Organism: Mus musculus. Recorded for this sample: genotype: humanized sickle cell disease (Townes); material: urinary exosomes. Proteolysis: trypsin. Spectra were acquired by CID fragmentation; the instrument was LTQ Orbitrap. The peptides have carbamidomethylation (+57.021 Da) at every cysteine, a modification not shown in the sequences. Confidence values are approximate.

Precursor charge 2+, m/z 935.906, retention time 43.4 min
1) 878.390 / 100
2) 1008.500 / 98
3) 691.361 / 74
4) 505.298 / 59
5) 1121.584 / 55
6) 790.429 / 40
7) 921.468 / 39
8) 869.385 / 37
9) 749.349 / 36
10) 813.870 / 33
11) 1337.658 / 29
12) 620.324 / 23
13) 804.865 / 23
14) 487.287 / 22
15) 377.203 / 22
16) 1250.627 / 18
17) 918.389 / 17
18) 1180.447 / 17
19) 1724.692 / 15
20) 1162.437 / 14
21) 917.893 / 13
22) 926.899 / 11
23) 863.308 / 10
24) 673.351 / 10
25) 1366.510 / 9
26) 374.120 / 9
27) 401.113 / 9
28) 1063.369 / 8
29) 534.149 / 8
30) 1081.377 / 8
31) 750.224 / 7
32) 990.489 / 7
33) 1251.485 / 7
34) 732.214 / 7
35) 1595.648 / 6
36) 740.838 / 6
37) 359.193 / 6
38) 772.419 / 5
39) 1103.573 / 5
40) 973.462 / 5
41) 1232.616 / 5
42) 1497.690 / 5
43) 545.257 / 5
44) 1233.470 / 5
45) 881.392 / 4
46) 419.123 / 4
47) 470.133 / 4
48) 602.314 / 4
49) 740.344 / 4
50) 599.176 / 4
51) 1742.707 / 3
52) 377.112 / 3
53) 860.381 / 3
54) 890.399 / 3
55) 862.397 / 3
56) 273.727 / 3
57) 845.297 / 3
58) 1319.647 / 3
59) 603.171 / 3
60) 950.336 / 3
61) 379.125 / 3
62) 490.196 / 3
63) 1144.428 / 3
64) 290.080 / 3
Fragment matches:
m/z 377.203: y(3)+ +TEK
m/z 505.298: y(4)+ +K
m/z 620.324: y(5)+ +D
m/z 691.361: y(6)+ +A
m/z 790.429: y(7)+ +V
m/z 921.468: y(8)+ +M
m/z 1008.500: y(9)+ +S
m/z 1121.584: y(10)+ +L
m/z 1250.627: y(11)+ +E
m/z 1337.658: y(12)+ +S
m/z 1497.690: y(13)+ +C
m/z 749.349: y(13)++
m/z 813.870: y(14)++ +E
m/z 878.390: y(15)++ +E
m/z 374.120: b(3)+ +DEE
m/z 534.149: b(4)+ +C
m/z 750.224: b(6)+ +SE
m/z 863.308: b(7)+ +L
m/z 950.336: b(8)+ +S
m/z 1081.377: b(9)+ +M
m/z 1180.447: b(10)+ +V
m/z 1251.485: b(11)+ +A
m/z 1366.510: b(12)+ +D
m/z 1595.648: b(14)+ +KT
m/z 1724.692: b(15)+ +E
m/z 359.193: y(3)-H2O+
m/z 487.287: y(4)-H2O+
m/z 602.314: y(5)-H2O+
m/z 673.351: y(6)-H2O+
m/z 772.419: y(7)-H2O+
m/z 990.489: y(9)-H2O+
m/z 1103.573: y(10)-H2O+
m/z 1232.616: y(11)-H2O+
m/z 1319.647: y(12)-H2O+
m/z 740.344: y(13)-H2O++
m/z 740.838: y(13)-NH3++
m/z 804.865: y(14)-H2O++
m/z 869.385: y(15)-H2O++
m/z 603.171: b(5)-H2O+
m/z 732.214: b(6)-H2O+
m/z 845.297: b(7)-H2O+
m/z 1063.369: b(9)-H2O+
m/z 1162.437: b(10)-H2O+
m/z 1233.470: b(11)-H2O+
m/z 926.899: precursor-H2O++
m/z 290.080: int. EC
m/z 377.112: int. ECS
m/z 401.113: int. EEC-H2O
m/z 419.123: int. EEC
m/z 490.196: int. CSEL
Top candidate: DEECSELSMVADKTEK
Estimated probability: 0.99
Modified residues: only the fixed ones | Matched intensity: 93% | Cleavages seen: 15 of 15 | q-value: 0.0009 | Order not shown by the fragments: none